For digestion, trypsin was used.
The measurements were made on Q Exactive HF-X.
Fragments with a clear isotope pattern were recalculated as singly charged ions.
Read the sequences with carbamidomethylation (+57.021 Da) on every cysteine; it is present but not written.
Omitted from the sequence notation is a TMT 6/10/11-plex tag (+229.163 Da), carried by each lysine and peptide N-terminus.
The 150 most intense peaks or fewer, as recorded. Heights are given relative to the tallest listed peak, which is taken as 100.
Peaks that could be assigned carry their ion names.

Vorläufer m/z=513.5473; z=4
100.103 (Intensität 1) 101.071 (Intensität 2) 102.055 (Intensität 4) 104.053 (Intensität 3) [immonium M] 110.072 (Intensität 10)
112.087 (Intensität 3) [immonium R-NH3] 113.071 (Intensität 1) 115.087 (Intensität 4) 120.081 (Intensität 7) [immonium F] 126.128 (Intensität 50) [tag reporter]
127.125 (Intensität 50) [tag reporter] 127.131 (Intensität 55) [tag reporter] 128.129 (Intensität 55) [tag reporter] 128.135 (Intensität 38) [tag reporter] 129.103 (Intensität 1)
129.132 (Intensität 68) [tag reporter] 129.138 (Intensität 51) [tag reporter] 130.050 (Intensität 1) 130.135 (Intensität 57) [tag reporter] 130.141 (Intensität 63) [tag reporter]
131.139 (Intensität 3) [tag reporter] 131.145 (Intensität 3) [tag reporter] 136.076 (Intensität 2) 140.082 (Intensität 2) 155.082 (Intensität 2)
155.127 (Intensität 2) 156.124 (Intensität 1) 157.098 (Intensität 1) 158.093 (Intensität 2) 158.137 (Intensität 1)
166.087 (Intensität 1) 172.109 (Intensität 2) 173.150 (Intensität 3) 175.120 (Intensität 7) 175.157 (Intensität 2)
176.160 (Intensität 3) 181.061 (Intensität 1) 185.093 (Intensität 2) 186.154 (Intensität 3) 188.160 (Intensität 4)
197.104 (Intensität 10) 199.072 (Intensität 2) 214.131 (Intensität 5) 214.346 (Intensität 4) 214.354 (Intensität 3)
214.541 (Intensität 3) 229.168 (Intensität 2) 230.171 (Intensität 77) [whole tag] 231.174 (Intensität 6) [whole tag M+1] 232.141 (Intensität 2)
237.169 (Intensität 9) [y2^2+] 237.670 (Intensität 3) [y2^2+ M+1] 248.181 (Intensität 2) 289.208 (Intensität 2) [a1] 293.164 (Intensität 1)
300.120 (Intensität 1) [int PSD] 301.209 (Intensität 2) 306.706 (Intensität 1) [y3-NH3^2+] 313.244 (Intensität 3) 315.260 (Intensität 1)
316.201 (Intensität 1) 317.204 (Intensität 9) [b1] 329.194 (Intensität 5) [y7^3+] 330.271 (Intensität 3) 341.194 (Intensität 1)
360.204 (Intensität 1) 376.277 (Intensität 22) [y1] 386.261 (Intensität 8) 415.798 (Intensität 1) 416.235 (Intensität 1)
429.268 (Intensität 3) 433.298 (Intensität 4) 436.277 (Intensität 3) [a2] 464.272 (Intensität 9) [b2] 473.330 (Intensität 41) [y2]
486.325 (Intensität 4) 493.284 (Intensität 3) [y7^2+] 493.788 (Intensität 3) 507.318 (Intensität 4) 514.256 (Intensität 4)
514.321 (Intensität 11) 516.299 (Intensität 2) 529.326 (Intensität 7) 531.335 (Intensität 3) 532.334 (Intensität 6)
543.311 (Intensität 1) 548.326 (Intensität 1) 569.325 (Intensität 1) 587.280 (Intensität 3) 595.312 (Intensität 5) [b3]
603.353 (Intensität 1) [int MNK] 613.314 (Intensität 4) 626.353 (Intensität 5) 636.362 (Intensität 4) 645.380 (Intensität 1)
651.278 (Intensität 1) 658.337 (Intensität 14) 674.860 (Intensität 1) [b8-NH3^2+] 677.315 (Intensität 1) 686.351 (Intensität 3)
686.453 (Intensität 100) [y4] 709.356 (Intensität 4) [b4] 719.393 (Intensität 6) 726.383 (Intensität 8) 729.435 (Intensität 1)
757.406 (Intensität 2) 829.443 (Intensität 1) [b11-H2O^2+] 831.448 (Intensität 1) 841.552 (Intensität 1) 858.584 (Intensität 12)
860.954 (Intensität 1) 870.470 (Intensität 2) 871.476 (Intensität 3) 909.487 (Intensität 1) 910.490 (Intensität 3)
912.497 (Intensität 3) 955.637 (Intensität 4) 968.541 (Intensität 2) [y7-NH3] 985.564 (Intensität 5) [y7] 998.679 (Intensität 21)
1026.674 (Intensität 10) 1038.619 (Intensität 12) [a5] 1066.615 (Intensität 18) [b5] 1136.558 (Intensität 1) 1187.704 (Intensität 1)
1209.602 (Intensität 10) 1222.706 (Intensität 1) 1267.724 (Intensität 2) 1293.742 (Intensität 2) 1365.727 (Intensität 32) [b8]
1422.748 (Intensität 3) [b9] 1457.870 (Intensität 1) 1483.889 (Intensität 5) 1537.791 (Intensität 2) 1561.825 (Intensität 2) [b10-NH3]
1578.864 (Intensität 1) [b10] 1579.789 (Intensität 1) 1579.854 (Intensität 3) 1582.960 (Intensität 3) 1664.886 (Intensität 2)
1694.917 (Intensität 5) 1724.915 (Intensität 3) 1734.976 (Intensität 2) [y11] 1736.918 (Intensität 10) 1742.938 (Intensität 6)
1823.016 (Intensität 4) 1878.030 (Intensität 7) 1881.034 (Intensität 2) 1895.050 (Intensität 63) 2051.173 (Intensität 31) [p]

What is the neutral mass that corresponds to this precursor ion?
2050.160 Da. Working: subtract the proton mass 1.00728 from the m/z, then multiply by 4.

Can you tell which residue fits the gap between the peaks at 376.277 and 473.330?
Here the gap is 97.053, a match for proline (P) with its residue mass of 97.053.

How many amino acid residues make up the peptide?
12 amino acid residues.

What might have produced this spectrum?
SFMNKPSDGRPK
Confidence in the match: 0.99

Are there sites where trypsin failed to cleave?
Count: 0.

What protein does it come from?
NADH dehydrogenase [ubiquinone] flavoprotein 1, mitochondrial (NDUFV1, P49821), residues 100 to 111.

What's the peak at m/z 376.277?
m/z 376.277 is due to y1, that is, the last residue (K), charge 1+.